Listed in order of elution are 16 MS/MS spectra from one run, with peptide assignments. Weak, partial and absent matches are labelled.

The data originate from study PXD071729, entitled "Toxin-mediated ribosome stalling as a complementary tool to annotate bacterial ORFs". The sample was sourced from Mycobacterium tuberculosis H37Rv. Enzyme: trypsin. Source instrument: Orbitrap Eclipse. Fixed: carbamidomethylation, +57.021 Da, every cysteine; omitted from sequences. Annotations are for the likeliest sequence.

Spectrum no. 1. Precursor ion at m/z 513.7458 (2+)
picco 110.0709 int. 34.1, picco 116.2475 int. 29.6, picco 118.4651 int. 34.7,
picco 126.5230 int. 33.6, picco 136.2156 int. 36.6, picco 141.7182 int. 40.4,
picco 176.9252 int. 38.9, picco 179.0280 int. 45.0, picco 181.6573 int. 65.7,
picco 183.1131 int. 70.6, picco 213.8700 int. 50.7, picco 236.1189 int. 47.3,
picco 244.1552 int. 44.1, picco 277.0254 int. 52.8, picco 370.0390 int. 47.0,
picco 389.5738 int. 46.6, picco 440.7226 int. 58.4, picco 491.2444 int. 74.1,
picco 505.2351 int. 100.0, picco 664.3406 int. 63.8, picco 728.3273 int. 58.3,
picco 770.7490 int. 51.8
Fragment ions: nothing assigned
Top hit: unidentified

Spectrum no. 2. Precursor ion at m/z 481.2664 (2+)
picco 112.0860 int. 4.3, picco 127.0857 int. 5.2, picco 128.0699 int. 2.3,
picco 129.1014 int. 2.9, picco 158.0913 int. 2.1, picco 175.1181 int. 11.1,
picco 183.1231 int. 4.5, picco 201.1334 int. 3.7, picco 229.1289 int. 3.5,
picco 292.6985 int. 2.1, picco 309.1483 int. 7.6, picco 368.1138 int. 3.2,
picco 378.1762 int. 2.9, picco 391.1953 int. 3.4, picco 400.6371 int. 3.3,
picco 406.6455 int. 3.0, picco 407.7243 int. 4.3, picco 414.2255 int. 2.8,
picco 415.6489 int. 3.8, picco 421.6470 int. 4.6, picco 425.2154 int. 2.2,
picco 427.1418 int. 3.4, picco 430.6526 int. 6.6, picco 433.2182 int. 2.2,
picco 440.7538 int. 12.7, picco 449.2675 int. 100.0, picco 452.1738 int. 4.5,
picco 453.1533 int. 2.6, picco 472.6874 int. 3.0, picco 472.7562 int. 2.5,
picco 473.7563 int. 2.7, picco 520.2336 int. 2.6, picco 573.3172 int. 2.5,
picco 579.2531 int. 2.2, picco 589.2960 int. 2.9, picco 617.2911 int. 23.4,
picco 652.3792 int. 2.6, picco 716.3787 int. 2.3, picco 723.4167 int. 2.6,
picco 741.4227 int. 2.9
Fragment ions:
y1 +R: 175.1181
b6: 716.3787
y1-NH3: 158.0913
y2-NH3: 229.1289
y7-CH4SO: 741.4227
b6-CH4SO: 652.3792
b7-CH4SO: 723.4167
precursor-CH4SO++: 449.2675
precursor-NH3++: 472.7562
R-NH3 immonium: 112.0860
Top hit: RLM[+15.9949]EAVAR
Probability correct: 0.45
Alternatives: none close

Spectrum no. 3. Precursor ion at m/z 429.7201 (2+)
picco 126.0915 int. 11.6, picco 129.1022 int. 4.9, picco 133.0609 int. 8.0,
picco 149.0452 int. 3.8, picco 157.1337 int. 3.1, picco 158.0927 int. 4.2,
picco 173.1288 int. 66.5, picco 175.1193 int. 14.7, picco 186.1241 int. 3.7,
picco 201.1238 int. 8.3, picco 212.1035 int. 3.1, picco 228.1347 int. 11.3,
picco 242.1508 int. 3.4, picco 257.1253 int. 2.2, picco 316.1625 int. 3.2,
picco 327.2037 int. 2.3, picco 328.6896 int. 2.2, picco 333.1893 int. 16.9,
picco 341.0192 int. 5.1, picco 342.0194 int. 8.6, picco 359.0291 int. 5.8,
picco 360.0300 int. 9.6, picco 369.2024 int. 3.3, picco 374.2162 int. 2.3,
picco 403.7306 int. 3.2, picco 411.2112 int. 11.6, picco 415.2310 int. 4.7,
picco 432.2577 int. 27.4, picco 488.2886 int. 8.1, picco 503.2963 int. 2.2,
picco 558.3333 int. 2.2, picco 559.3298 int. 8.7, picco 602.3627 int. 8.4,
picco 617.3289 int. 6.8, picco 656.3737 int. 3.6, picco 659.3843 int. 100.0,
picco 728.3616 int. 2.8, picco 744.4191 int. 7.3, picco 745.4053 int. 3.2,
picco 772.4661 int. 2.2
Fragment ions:
y1 +R: 175.1193
y4 +DVV: 488.2886
y5 +A: 559.3298
y6 +P: 656.3737
y6++: 328.6896
y1-NH3: 158.0927
Top hit: SDPADVVR
Probability correct: 0.75
Alternatives: none close

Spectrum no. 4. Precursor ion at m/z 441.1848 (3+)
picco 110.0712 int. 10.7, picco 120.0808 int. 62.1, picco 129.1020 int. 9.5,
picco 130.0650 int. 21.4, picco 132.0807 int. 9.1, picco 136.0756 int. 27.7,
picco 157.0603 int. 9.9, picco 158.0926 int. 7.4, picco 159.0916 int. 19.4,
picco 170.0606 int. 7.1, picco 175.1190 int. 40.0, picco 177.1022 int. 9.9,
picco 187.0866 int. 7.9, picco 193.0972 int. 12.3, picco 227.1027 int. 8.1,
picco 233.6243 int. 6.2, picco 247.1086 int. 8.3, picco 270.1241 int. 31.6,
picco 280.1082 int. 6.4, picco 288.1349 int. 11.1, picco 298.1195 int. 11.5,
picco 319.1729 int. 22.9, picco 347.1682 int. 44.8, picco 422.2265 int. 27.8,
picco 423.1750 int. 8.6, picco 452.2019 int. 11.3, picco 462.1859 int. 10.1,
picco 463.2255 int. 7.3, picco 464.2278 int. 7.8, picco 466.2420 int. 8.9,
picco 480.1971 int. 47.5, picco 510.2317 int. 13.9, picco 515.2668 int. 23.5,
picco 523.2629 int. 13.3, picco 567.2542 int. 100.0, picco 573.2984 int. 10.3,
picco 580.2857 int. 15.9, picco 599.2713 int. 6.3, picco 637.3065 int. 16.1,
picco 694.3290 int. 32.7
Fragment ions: nothing assigned
Top hit: no peptide assigned
Part of the spectrum fits: HGGGGGGFGGGGFGSR (3+, m/z 440.87): y1 175.1190, y3 319.1729, b6 423.1750, y4 466.2420, b7 480.1971, y5 523.2629, y6 580.2857, y7 637.3065, y8 694.3290

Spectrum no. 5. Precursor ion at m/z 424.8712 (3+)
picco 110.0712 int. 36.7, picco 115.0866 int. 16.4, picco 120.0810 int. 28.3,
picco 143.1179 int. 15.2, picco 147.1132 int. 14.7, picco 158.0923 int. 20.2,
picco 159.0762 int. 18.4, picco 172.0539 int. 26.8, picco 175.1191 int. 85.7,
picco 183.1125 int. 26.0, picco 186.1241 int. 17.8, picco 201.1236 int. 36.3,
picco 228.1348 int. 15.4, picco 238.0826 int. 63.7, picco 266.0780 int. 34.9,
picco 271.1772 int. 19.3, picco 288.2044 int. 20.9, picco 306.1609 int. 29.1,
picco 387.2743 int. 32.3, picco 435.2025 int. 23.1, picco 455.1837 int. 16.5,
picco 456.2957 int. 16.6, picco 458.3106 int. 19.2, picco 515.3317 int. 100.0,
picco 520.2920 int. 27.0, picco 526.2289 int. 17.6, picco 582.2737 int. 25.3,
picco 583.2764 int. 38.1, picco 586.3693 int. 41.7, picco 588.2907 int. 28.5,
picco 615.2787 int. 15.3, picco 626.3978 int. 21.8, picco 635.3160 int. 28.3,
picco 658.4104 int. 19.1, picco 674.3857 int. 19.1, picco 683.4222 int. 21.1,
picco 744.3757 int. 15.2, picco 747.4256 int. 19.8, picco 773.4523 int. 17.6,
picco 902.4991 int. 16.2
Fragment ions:
y1 +R: 175.1191
y4 +FEH: 588.2907
y6 +GV: 744.3757
y1-NH3: 158.0923
a2: 159.0762
H immonium: 110.0712
F immonium: 120.0810
Top hit: ADLDNGVFEHR
Probability correct: 0.45
Alternatives: none close
Probably mixed in: QVEDAAAAGAVIR (3+, m/z 424.23): b2 228.1348, y2 288.2044, y3 387.2743, y4 458.3106, y5 515.3317, y6 586.3693

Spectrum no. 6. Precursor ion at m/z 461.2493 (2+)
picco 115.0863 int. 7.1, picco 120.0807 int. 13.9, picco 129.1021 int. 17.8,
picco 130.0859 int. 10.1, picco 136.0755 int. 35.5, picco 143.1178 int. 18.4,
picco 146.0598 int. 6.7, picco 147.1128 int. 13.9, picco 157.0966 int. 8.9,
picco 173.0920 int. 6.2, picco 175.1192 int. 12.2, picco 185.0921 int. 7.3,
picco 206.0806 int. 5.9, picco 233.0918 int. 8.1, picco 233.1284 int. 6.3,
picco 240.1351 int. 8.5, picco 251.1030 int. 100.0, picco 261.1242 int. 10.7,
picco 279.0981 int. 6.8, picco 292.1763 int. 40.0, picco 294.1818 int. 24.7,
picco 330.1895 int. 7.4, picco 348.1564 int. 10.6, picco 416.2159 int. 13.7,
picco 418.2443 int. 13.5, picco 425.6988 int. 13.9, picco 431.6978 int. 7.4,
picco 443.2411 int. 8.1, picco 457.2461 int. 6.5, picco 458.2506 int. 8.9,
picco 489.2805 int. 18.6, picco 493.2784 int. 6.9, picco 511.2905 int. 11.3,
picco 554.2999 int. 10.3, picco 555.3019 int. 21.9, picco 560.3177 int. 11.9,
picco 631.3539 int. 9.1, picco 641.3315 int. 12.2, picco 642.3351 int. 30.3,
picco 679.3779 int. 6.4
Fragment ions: nothing assigned
Top hit: not identified
Part of the spectrum fits: APAATVPAAAAAAATR (3+, m/z 460.93): y1 175.1192, b3 240.1351, y4 418.2443, y5 489.2805, b6 511.2905, y6 560.3177, y7 631.3539, b8 679.3779

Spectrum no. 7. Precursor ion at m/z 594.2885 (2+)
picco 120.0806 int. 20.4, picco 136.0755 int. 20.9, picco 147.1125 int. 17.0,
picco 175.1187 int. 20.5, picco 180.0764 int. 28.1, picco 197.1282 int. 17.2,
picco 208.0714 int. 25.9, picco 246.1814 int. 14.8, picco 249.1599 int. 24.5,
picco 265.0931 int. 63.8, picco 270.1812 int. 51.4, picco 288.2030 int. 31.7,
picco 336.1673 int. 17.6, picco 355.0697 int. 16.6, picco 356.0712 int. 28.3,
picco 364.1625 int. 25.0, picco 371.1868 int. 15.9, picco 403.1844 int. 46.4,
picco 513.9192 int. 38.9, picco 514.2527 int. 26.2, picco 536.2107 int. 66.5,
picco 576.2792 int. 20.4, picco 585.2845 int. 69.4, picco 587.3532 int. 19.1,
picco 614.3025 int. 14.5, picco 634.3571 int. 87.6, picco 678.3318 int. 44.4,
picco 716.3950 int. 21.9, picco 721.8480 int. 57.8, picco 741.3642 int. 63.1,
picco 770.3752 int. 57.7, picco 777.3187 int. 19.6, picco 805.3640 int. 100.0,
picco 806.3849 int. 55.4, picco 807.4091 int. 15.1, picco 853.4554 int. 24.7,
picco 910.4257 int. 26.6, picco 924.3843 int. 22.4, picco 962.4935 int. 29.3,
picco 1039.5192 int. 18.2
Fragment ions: nothing assigned
Top hit: unknown

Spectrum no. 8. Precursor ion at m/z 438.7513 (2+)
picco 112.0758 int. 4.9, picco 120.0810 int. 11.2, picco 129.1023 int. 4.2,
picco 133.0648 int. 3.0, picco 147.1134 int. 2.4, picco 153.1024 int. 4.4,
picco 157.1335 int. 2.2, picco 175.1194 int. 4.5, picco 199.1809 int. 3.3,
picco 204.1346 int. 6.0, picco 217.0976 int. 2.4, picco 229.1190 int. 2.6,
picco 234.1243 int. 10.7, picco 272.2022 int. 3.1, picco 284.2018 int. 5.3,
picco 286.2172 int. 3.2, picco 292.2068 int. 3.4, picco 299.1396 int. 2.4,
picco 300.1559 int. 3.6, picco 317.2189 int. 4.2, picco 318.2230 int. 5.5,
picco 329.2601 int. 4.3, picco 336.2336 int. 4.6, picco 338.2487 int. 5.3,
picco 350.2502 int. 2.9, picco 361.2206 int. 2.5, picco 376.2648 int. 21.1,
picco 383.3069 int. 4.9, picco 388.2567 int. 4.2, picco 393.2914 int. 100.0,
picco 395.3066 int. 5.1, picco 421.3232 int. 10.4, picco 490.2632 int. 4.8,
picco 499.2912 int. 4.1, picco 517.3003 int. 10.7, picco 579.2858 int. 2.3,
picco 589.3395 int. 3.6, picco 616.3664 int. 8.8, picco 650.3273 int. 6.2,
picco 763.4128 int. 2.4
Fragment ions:
y1 +R: 175.1194
y5: 579.2858
y6 +A: 650.3273
y7 +L: 763.4128
a2: 199.1809
F immonium: 120.0810
Top hit: LLAGFEAR
Probability correct: 0.80
Alternatives: none close
Probably mixed in: NFVEALGK (2+, m/z 439.24): y1 147.1134, y2 204.1346, y3 317.2189, y4 388.2567, y5 517.3003, y6 616.3664

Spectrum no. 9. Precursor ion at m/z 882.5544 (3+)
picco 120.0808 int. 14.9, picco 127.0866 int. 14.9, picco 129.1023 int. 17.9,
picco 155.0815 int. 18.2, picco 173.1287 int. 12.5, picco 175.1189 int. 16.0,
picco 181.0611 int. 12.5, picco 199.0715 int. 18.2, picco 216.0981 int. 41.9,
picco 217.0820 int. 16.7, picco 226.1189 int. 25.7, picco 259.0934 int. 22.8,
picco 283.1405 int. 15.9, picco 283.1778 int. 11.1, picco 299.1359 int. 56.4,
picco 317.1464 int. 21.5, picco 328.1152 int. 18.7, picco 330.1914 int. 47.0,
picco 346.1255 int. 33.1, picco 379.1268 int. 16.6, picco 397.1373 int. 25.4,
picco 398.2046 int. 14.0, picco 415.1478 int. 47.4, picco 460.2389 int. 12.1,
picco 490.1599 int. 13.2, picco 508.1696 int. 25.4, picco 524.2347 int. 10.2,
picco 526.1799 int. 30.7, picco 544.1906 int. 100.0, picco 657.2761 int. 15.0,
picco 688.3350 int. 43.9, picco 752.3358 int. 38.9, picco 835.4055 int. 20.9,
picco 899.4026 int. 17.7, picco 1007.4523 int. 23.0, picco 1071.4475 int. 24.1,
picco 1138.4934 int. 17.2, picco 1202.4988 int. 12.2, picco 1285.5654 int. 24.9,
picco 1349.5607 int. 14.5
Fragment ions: nothing assigned
Top hit: no peptide assigned

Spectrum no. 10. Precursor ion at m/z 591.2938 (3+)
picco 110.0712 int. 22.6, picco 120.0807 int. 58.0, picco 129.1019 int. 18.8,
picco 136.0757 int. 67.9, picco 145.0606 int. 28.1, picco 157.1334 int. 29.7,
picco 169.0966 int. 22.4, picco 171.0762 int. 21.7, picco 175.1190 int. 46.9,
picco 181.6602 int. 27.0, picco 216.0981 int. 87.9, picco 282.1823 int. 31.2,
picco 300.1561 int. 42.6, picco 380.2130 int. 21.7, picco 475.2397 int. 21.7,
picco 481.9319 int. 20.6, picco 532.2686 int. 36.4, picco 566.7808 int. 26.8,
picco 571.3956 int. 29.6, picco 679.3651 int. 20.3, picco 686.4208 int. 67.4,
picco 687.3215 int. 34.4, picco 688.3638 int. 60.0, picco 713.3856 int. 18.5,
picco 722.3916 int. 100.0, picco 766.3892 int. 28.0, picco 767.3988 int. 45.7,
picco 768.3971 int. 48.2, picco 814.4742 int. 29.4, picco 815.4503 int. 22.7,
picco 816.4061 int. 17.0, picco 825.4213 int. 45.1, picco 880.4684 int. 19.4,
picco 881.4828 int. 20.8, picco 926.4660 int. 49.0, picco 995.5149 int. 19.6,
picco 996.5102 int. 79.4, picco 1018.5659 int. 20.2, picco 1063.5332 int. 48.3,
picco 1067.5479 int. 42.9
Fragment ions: nothing assigned
Top hit: unidentified
Part of the spectrum fits: SGALPALVHTHPSETVR (3+, m/z 591.32): b2 145.0606, y1 175.1190, b3 216.0981, y6 688.3638, y7 825.4213, y8 926.4660, y9 1063.5332

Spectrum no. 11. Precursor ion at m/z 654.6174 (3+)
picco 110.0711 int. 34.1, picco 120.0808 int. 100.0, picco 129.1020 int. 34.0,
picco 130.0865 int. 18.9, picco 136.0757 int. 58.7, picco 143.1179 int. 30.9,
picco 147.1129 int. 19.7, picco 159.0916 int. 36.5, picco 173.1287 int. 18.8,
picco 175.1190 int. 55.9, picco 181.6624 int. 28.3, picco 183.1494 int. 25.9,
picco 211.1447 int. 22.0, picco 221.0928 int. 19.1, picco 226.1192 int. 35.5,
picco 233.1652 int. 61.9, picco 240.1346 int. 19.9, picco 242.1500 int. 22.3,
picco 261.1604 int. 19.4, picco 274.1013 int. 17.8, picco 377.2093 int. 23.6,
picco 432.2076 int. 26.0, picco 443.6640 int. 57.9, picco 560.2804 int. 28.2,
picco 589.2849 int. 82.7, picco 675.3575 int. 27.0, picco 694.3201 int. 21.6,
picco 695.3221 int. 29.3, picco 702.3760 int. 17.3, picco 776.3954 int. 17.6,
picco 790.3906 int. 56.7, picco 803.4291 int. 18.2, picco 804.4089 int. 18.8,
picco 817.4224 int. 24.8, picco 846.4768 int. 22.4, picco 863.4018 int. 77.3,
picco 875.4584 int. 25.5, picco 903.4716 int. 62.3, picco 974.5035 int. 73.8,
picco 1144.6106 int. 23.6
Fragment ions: nothing assigned
Top hit: no reliable match

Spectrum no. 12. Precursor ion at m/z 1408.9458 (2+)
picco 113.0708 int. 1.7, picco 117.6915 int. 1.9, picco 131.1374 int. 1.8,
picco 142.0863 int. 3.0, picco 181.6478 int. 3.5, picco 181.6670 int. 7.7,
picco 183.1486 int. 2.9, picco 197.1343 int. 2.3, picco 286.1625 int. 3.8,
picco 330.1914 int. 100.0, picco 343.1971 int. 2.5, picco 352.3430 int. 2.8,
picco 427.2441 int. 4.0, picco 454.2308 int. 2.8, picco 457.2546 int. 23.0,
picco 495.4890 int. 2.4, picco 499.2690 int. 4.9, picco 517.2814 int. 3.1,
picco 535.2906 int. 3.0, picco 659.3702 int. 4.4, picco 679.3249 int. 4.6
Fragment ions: nothing assigned
Top hit: none found

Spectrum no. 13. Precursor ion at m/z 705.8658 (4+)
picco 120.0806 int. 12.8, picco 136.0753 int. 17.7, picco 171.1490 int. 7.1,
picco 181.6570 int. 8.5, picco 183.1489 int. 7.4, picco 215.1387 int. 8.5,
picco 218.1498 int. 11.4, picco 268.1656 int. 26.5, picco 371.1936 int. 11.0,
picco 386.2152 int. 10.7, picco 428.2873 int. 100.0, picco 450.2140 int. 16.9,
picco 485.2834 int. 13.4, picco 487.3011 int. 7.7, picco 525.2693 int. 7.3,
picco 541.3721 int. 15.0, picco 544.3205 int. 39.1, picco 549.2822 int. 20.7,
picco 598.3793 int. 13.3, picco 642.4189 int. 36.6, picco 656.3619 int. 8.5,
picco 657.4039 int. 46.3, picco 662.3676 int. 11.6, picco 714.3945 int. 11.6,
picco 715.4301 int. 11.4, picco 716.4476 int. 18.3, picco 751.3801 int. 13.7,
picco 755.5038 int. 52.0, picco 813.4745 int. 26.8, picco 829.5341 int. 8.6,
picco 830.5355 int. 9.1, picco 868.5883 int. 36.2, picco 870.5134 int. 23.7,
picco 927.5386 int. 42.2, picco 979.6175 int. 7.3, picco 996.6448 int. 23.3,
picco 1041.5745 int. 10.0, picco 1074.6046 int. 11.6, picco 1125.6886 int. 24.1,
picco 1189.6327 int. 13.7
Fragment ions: nothing assigned
Top hit: no peptide assigned
Part of the spectrum fits: APHTPPLVIDFGGGVLGALQR (3+, m/z 705.73): y4 487.3011, y5 544.3205, y6 657.4039, b7 714.3945, y9 870.5134, y10 927.5386, b10 1041.5745, y11 1074.6046, y12 1189.6327

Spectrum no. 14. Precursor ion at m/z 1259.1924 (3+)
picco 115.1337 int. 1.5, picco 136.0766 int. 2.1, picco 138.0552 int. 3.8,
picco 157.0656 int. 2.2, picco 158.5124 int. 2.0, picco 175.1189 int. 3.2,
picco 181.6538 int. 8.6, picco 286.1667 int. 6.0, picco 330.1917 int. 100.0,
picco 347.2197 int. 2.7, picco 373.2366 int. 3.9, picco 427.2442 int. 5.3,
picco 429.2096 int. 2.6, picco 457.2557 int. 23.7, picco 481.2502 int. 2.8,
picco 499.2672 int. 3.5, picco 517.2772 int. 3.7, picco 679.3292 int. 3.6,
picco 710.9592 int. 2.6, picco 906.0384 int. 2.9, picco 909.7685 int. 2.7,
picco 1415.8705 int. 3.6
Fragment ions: nothing assigned
Top hit: unknown

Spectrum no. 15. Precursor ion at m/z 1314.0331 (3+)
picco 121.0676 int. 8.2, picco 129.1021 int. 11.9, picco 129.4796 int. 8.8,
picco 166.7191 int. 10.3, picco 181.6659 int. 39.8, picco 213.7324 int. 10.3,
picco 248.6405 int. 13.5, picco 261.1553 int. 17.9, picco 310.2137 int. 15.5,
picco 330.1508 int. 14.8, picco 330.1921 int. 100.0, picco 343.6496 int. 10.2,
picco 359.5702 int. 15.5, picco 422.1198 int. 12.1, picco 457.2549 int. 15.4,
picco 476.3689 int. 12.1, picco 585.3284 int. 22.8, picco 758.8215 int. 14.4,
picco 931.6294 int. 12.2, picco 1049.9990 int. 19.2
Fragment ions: nothing assigned
Top hit: unassigned

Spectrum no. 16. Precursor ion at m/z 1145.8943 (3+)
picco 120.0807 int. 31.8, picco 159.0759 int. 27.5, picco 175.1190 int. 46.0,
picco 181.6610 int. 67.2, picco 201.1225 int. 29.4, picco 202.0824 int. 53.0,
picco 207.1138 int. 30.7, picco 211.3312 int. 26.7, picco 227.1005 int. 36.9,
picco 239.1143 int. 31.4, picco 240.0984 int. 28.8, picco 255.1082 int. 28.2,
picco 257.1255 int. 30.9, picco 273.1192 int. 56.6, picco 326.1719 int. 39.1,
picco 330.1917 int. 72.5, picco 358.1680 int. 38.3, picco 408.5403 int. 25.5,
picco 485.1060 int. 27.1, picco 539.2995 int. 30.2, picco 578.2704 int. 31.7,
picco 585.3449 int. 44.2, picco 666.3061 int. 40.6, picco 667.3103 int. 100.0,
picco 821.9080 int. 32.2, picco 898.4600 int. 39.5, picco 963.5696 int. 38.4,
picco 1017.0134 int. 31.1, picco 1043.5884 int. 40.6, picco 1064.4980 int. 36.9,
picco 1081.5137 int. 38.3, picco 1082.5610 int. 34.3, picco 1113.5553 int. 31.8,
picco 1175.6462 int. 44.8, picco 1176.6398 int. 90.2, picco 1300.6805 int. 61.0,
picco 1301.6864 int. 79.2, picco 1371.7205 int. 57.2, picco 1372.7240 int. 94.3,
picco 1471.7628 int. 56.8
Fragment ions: nothing assigned
Top hit: none found